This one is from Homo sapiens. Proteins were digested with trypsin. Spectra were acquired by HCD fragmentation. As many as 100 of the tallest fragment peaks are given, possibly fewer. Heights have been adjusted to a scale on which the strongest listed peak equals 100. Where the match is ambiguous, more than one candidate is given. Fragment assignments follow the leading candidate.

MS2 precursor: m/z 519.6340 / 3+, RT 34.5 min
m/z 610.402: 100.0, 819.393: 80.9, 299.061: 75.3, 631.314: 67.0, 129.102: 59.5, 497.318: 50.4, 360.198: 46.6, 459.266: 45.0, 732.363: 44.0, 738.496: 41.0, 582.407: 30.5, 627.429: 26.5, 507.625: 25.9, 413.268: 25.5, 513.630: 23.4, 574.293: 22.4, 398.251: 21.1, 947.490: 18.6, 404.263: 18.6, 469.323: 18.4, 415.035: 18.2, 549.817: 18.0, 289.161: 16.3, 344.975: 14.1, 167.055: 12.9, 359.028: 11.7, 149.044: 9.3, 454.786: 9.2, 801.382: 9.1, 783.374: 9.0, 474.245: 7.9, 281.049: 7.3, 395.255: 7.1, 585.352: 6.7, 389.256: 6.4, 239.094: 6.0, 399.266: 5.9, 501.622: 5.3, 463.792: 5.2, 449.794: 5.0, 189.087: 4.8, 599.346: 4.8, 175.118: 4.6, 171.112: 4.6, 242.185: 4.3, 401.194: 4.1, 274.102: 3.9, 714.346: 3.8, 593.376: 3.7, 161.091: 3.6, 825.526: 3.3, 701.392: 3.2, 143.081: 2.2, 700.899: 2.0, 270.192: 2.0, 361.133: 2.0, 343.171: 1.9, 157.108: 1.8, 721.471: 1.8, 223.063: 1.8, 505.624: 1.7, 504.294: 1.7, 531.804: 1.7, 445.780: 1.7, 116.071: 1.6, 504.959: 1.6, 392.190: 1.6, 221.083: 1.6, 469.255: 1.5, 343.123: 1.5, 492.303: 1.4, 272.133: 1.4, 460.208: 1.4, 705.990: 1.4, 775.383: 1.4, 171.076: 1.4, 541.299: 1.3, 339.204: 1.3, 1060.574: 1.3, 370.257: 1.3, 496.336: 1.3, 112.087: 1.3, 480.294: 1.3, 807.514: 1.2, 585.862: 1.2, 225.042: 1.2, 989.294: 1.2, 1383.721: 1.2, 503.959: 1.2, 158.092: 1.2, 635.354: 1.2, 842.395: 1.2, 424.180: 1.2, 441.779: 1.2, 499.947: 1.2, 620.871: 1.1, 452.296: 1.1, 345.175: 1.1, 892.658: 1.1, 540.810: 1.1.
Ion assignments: imm(R-NH3) 112.087, y1-H2O 157.108, y1-NH3 158.092, int ST-CO 161.091, int ST-H2O 171.076, int VA 171.112, y1 175.118, int ST 189.087, int LK 242.185, b2 270.192, y3-NH3 272.133, int TGD 274.102, y3 289.161, y4-NH3 343.171, y4 360.198, int STGD 361.133, a3 370.257, b3 398.251, y9-H2O 2+ 401.194, b7-H2O 2+ 404.263, b7 2+ 413.268, b8-H2O 2+ 454.786, y5 459.266, b8 2+ 463.792, a4 469.323, y10 2+ 474.245, b4-NH3 480.294, b9 2+ 492.303, b4 497.318, parent-H2O 3+ 513.630, b10-H2O 2+ 540.810, b10-NH3 2+ 541.299, b10 2+ 549.817, y6 574.293, a5 582.407, b5-NH3 593.376, b11 2+ 599.346, b5 610.402, y7 631.314, y13-H2O 2+ 635.354, y14 2+ 700.899, y8-H2O 714.346, b6-NH3 721.471, y8 732.363, b6 738.496, y9-H2O 801.382, b7-H2O 807.514, y9 819.393, b7 825.526, y10 947.490, y11 1060.574
Best hit: RLQVLKSTGDVAGGR
Confidence: 99%
Modifications: none
Chemical formula: C65H117N23O21
Monoisotopic mass: 1555.8794 Da
Matched intensity: 69%
Cleavages seen: 13 of 14
Source protein: Dipeptidyl peptidase 3 (DPP3, Q9NY33)
Location: 624-638
Residues whose order the peaks leave open: none